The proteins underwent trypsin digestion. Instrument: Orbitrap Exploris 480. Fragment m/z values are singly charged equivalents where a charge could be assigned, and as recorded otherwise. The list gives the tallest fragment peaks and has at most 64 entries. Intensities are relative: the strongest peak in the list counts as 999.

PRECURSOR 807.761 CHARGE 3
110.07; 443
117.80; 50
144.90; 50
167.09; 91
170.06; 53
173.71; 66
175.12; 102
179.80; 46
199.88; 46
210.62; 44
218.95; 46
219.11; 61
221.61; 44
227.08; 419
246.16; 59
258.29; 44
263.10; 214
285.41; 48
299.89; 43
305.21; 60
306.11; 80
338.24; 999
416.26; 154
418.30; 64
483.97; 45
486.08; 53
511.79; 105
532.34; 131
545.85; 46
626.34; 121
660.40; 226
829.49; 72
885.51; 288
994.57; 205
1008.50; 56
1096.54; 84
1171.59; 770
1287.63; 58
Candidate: [+304.2071]-LNQPAGHLDPDESLVDAVAR
Confidence: very likely, 90%
Molecular formula: C98[13C]7H170N28[15N]2O35
Matched intensity: 43%
Cleavages seen: 9 of 19
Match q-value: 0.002
Residues the ladder does not order: P4-G6, L8-D9, P10-D16, A17-V18
Matched peaks: [(110.07, "Imm-H"), (175.12, "y1+"), (246.16, "y2+"), (305.21, "intact tag"), (416.26, "y4+"), (418.30, "b1+"), (511.79, "b7++"), (532.34, "b2+"), (660.40, "b3+"), (885.51, "b6+"), (1171.59, "y11+")]